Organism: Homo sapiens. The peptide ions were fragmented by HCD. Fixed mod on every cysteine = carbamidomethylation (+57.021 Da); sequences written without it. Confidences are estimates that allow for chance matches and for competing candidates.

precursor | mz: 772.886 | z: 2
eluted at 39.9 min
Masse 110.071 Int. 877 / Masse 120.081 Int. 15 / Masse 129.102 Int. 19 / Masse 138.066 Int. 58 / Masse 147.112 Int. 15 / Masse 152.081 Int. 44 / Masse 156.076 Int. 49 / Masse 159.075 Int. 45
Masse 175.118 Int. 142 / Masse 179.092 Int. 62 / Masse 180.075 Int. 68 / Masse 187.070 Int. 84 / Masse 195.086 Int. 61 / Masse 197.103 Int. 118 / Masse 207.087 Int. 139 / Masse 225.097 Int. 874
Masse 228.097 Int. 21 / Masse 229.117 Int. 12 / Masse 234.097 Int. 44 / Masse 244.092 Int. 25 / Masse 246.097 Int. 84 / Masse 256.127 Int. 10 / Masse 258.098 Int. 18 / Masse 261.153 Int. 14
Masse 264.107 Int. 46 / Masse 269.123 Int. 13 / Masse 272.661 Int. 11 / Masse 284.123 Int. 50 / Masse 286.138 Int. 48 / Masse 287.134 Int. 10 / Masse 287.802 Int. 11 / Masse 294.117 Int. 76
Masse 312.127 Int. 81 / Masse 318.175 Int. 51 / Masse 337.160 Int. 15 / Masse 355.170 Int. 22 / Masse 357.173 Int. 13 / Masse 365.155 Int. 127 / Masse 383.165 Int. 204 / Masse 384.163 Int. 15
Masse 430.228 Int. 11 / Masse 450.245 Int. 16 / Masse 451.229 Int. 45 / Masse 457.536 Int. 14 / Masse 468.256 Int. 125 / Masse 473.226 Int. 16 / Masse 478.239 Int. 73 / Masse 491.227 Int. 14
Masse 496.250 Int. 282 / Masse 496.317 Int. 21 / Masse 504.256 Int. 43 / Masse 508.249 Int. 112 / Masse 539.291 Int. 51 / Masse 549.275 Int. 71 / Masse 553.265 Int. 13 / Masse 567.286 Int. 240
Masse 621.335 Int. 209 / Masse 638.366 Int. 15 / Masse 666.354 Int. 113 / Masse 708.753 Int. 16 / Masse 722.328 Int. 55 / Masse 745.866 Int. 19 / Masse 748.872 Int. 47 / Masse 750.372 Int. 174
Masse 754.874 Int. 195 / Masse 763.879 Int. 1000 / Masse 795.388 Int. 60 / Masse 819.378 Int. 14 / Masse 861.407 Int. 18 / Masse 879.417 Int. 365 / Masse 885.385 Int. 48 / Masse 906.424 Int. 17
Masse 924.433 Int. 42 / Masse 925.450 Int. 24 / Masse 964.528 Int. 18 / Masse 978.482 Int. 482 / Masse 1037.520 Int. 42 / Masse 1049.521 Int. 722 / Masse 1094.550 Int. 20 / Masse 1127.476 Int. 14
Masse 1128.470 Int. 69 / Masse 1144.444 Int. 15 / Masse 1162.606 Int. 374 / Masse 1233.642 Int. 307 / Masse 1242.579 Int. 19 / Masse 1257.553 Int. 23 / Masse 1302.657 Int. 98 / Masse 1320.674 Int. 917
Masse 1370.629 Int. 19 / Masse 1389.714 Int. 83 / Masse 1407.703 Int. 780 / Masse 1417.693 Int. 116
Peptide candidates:
1) HSSALAVEELGFER (very high)
Molecular formula: C67H105N19O23; Calculated monoisotopic mass: 1543.7631 Da; Share of listed intensity explained: 83%; Protein's organism: Homo sapiens; Neutral mass: 1543.757 Da; Order taken from the database: F12-E13
Assignments:
- y_1, 175.118
- y_3, 451.229
- y_4, 508.249
- y_5, 621.335
- y_6, 750.372
- y_7, 879.417
- y_8, 978.482
- y_9, 1049.521
- y_10, 1162.606
- y_11, 1233.642
- y_12, 1320.674
- y_13, 1407.703
- b_2, 225.097
- b_3, 312.127
- b_4, 383.165
- b_5, 496.250
- b_6, 567.286
- b_7, 666.354
- b_9, 924.433
- b_10, 1037.520
- b_11, 1094.550
- y_2-NH3, 287.134
- y_4-NH3, 491.227
- y_7-H2O, 861.407
- y_12-H2O, 1302.657
- b_2-H2O, 207.087
- b_3-H2O, 294.117
- b_4-H2O, 365.155
- b_5-H2O, 478.239
- b_6-H2O, 549.275
- b_9-H2O, 906.424
- a_2, 197.103
- a_4, 355.170
- a_5, 468.256
- a_6, 539.291
- prec-H2O^2+, 763.879
- int. SA, 159.075
- int. VE, 229.117
- imm H, 110.071
- imm F, 120.081